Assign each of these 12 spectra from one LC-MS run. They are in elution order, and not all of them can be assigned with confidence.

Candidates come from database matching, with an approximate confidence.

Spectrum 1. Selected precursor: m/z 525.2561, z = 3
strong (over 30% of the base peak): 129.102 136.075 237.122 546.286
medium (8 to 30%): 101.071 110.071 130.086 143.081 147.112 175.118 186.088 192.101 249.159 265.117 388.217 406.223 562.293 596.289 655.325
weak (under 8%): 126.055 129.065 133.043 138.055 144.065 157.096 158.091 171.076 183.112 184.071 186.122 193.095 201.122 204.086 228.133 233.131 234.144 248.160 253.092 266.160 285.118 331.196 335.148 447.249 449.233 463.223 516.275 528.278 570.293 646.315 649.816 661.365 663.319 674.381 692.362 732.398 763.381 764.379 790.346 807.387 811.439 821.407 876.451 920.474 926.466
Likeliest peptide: QQLAEAAANGEDIDK selected as M+1
Confidence: 30%
Measured neutral mass: 1572.746 Da (M+1 peak)
Fragment ions:
a1 101.071
y1-H2O 129.102
y1-NH3 130.086
y1 147.112
b5 570.293
y13-H2O++ 649.816
y7 790.346

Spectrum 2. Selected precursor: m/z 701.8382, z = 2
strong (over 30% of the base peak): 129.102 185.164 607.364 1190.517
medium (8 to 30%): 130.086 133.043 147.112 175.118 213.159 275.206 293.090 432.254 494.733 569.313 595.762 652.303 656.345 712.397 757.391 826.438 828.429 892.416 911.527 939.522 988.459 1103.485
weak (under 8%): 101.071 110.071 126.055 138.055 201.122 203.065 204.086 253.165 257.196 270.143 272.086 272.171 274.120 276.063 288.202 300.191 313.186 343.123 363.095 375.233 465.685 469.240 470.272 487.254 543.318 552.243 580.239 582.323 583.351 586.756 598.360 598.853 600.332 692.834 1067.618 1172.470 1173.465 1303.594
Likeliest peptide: VLSDC(cam)ATSHGSLR
Confidence: 99%
Precursor error: -3.7 ppm
Measured neutral mass: 1401.662 Da
Stretches of unproven order: none
Fragment ions:
immonium H 110.071
immonium C(cam) 133.043
y1 175.118
a2 185.164
int(LS) 201.122
int(SD) 203.065
b2 213.159
int(DC(cam)) 276.063
y2 288.202
b3 300.191
int(SDC(cam)) 363.095
y3 375.233
y4 432.254
y9++ 494.733
y10++ 552.243
y5 569.313
y11-H2O++ 586.756
y11++ 595.762
y12++ 652.303
y6 656.345
p-H2O++ 692.834
y7 757.391
y8 828.429
y9 988.459
y10 1103.485
y11 1190.517
y12 1303.594

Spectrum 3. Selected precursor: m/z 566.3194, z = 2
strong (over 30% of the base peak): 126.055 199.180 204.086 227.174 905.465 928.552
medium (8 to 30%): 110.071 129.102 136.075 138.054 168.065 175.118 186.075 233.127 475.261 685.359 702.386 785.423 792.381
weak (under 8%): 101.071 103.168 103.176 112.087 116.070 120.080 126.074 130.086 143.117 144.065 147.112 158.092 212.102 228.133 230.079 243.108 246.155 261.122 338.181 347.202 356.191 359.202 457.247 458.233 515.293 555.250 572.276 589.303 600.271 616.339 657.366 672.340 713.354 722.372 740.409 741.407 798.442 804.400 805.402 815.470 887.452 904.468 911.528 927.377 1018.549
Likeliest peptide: IILN(hexnac)QTAR
Confidence: 70%
Measured neutral mass: 1130.624 Da
Fragment ions:
immonium Q 101.071
immonium R-NH3 112.087
y1-NH3 158.092
y1 175.118
a2 199.180
b2 227.174
y2 246.155
y3 347.202
y4-H2O 457.247
y4-NH3 458.233
y4 475.261
y5 792.381
y6-H2O 887.452
y6 905.465
y7 1018.549

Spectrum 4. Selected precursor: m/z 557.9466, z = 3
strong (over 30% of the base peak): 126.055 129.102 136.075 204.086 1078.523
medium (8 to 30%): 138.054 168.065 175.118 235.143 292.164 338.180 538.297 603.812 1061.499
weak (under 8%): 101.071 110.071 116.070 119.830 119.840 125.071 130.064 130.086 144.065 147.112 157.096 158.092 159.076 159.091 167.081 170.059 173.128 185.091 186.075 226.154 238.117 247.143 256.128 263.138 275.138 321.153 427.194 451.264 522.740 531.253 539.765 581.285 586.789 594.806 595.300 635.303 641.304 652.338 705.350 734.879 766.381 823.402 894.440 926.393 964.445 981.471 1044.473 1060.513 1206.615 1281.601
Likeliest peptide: no peptide assigned
Measured neutral mass: 1670.818 Da

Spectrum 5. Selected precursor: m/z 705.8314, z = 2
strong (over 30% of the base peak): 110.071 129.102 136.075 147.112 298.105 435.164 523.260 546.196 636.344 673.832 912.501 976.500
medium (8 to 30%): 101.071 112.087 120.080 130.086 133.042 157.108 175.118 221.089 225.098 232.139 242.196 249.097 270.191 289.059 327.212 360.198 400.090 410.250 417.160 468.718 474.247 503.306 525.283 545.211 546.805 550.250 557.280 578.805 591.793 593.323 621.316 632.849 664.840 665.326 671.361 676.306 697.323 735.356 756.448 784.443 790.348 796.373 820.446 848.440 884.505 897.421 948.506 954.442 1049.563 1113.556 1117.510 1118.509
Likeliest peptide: RLGM(ox)FNIQHC(triox)K
Confidence: 90%
Precursor error: -4.4 ppm
Measured neutral mass: 1409.648 Da
Stretches of unproven order: R1-L2
Fragment ions:
immonium Q 101.071
immonium H 110.071
immonium R-NH3 112.087
immonium F 120.080
y1-H2O 129.102
y1-NH3 130.086
y1 147.112
a2 242.196
b2 270.191
int(HC(triox)) 289.059
y2 298.105
b3 327.212
b4-CH4SO 410.250
y3 435.164
b4 474.247
y4-H2O 545.211
y4-NH3 546.196
b9++ 557.280
a5 593.323
b5 621.316
b6-CH4SO 671.361
p-CH4SO++ 673.832
y5 676.306
p-NH3++ 697.323
b6 735.356
b7-CH4SO 784.443
y6 790.348
a7 820.446
b7 848.440
b8-CH4SO 912.501
a8 948.506
b8 976.500
b9-CH4SO 1049.563
b9 1113.556

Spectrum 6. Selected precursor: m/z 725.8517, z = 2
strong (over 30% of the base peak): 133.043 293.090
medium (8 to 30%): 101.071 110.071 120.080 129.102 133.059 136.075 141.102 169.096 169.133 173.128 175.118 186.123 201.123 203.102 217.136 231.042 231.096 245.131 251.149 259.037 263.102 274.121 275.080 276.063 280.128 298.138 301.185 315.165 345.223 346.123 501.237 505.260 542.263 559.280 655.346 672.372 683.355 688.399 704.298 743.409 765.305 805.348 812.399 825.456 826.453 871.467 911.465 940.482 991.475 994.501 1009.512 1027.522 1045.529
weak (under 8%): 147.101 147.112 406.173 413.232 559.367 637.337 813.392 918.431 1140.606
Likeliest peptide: LMEK(cam)IAQSSLC(cam)N
Confidence: 40%
Runners-up: LME(cam)KIAQSSLC(cam)N (confidence 25%)
Localization is not certain.
Measured neutral mass: 1449.689 Da
Fragment ions, assuming the first:
immonium Q 101.071
immonium C(cam) 133.043
y1 133.059
a2 217.136
b2 245.131
y2-H2O 275.080
y2-NH3 276.063
y2 293.090
y3 406.173
b4-NH3 542.263
b5-NH3 655.346
b5 672.372
b6 743.409
b7 871.467
b8-H2O 940.482
b9-H2O 1027.522
b9 1045.529
b10-H2O 1140.606

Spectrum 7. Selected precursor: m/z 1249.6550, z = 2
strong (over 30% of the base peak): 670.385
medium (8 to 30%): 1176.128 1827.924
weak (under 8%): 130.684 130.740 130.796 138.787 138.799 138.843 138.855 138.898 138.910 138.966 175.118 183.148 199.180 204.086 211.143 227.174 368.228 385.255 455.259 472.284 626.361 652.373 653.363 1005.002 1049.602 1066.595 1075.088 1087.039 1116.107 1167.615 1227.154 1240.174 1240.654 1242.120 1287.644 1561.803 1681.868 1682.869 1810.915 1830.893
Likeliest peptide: GVSGVDLYRSHIPLAFDPTSIPR selected as M+1
Confidence: 60%
Measured neutral mass: 2497.295 Da (M+1 peak)
Fragment ions:
y1 175.118
int(IP-CO) 183.148
int(IP) 211.143
y3-NH3 368.228
y3 385.255
y4-NH3 455.259
y4 472.284
y6-H2O 652.373
y6-NH3 653.363
y6 670.385
b19-NH3++ 1005.002
p-NH3++ 1240.654
b17-NH3 1810.915
b17 1827.924

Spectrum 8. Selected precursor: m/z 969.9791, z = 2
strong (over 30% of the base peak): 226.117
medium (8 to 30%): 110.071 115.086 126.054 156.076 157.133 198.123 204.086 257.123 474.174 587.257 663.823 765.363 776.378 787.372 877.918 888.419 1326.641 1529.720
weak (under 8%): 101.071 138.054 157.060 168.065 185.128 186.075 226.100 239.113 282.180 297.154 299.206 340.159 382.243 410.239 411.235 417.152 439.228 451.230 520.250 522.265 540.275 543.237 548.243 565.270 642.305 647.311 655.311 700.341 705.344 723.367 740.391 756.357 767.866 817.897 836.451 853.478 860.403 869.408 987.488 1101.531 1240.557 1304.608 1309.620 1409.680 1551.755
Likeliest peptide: ALPQPQN(hexnac)VTSLLGC(cam)TH
Confidence: 85%
Precursor error: -4.1 ppm
Measured neutral mass: 1937.944 Da
Stretches of unproven order: A1-L2, P5-Q6
Fragment ions:
immonium Q 101.071
immonium H 110.071
y1 156.076
a2 157.133
b2 185.128
y2-H2O 239.113
y2 257.123
b3 282.180
a4 382.243
b4 410.239
y3 417.152
int(PQPQ) 451.230
y4 474.174
int(PQN(hexnac)) 543.237
y5 587.257
int(PQN(hexnac)V) 642.305
y6 700.341
y12-H2O++ 756.357
y12++ 765.363
y7 787.372
y14-NH3++ 869.408
y14++ 877.918
y8 888.419
y9 987.488
y10 1304.608
y12 1529.720

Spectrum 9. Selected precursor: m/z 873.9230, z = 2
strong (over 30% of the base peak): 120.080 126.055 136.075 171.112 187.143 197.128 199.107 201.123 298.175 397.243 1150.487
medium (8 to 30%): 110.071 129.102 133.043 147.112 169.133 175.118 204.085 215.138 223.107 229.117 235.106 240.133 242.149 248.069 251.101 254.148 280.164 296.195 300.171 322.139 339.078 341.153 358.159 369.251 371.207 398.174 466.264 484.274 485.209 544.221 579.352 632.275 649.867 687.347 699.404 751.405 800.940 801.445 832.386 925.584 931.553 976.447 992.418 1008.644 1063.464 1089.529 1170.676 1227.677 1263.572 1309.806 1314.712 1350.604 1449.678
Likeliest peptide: TPVVSISAC(cam)SLFSGHAN
Confidence: 99%
Precursor error: -5.3 ppm
Measured neutral mass: 1745.831 Da
Stretches of unproven order: T1-P2, S10-L11, H15-N17
Fragment ions:
immonium H 110.071
immonium F 120.080
immonium C(cam) 133.043
int(PV-CO) 169.133
a2 171.112
int(PV) 197.128
b2 199.107
int(SI) 201.123
int(FS) 235.106
int(C(cam)S) 248.069
b3-H2O 280.164
int(PVV) 296.195
b3 298.175
y3 341.153
b4 397.243
y4 398.174
b5-H2O 466.264
b5 484.274
y5 485.209
b6-H2O 579.352
y6 632.275
y8 832.386
y9 992.418
y10 1063.464
y11 1150.487
y12 1263.572
y13 1350.604
y14 1449.678

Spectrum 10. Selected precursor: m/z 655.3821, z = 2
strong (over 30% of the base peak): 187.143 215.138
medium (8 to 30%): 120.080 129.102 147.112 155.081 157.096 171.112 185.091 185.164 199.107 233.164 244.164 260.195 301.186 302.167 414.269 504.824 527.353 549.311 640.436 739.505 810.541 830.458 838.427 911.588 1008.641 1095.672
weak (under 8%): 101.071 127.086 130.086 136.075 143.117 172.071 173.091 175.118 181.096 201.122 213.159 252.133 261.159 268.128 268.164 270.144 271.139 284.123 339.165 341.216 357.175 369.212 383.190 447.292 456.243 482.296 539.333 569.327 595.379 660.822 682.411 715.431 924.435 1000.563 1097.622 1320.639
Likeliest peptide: GPEISEKIIPPK selected as M+2
Confidence: 35%
Measured neutral mass: 1308.750 Da (M+2 peak)
Fragment ions:
a2 127.086
y1-H2O 129.102
y1-NH3 130.086
y1 147.112
b2 155.081
y2 244.164
b3 284.123
y3 341.216

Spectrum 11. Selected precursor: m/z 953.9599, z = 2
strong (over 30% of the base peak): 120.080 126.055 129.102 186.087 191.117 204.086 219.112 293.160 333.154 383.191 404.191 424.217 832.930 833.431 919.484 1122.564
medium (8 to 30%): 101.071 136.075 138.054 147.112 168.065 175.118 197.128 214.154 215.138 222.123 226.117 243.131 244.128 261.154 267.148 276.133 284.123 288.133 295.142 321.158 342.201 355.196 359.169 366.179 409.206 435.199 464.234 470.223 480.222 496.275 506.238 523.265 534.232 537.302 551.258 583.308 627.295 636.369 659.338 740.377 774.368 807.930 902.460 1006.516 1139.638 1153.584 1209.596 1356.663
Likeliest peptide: AFGQFFS(hexnac)PGEVIYNK
Confidence: 85%
Precursor error: -5.0 ppm
Measured neutral mass: 1905.905 Da
Stretches of unproven order: A1-F2, P8-E10
Fragment ions:
immonium Q 101.071
immonium F 120.080
y1-H2O 129.102
immonium Y 136.075
y1 147.112
a2 191.117
b2 219.112
y2-NH3 244.128
y2 261.154
b3 276.133
int(PGE) 284.123
int(FGQ) 333.154
int(EVI) 342.201
int(PGEV) 383.191
b4 404.191
y3 424.217
int(FGQF) 480.222
int(PGEVI) 496.275
a5 523.265
b5-NH3 534.232
y4 537.302
b5 551.258
y5 636.369
int(PGEVIY) 659.338
y8-NH3 902.460
y8 919.484
y9 1209.596
y10 1356.663

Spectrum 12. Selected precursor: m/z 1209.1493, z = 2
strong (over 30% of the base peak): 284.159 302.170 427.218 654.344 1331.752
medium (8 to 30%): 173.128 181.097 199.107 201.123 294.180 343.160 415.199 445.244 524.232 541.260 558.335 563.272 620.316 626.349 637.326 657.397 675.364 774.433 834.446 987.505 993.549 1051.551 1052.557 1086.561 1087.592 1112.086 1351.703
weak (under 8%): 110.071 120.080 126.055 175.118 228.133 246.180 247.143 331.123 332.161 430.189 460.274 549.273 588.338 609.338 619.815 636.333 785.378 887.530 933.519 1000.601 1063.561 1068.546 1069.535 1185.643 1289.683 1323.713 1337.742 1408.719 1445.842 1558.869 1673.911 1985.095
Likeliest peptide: SLTMPTLDNIPFSLIVSQDVVK
Confidence: 99%
Precursor error: -3.4 ppm
Measured neutral mass: 2416.284 Da
Stretches of unproven order: S1-L2, P5-L7, N9-I10, P11-S13, D19-V20, V21-K22
Fragment ions:
immonium F 120.080
a2 173.128
int(PT-H2O) 181.097
int(PT) 199.107
b2 201.123
int(NI) 228.133
y2 246.180
b3-H2O 284.159
b3 302.170
int(SQD) 331.123
int(PFS) 332.161
int(LDN) 343.160
b4-H2O 415.199
int(PTLD) 427.218
int(VSQD) 430.189
int(IPFS) 445.244
y4 460.274
int(PTLDN) 541.260
y5 588.338
y11-NH3++ 609.338
int(PTLDNI) 654.344
int(PFSLIV) 657.397
y6 675.364
y7 774.433
y9 1000.601
b10-H2O 1068.546
y12 1331.752
y14 1558.869
y15 1673.911
y18 1985.095

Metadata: The study's record names Mycobacterium tuberculosis and Homo sapiens. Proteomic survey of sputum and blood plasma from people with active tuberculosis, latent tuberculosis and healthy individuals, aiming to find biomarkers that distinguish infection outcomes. Sample conditions: extract: FASP tryptic digest. enzyme=trypsin. Acquisition details: instrument Q Exactive, fragmentation HCD.